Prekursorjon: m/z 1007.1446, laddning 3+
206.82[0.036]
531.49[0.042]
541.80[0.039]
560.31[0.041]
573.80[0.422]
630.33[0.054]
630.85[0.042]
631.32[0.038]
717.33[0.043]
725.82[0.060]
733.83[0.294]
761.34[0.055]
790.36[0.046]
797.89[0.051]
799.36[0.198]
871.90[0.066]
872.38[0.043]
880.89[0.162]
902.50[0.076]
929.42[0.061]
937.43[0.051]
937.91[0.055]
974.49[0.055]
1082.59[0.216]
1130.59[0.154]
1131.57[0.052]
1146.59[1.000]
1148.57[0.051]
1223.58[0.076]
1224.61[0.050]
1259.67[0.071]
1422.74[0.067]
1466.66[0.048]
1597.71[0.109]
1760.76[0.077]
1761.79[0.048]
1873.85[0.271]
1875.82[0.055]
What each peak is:
541.80	y11-CH4SO(2+)
560.31	y5
573.80	y11(2+)
630.33	y12(2+)
717.33	b6-H2O
733.83	b12(2+)
790.36	b13-H2O(2+)
799.36	b13(2+)
872.38	b14-NH3(2+)
880.89	b14(2+)
902.50	y9
929.42	b8-H2O
937.43	b15(2+)
1082.59	y11-CH4SO
1146.59	y11
1223.58	b10
1259.67	y12
1422.74	y13
1466.66	b12
1597.71	b13
1760.76	b14
1873.85	b15
Suggested sequence: FTDQSRPDYINEMYIPM(+15.99)GLTAENVAK
Reliability: 0.90
Modified residues: oxidation on M17; Precursor mass error: +0.5 ppm; Cleavages seen: 7 of 25; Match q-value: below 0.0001; Protein: Beta-ketoadipyl-CoA thiolase (pcaF2, A0A0D8FSY7); Location: 138-163; Order not shown by the fragments: F1-I10, N11-E12, P16-M17, G18-A21, E22-K26

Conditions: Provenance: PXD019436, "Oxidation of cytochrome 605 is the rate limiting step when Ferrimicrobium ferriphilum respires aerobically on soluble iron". This one is from Ferrimicrobium acidiphilum DSM 19497. Sample details: strain: DSM 19497; material: cells. Proteolysis was carried out with trypsin. Acquired on Orbitrap Fusion with HCD.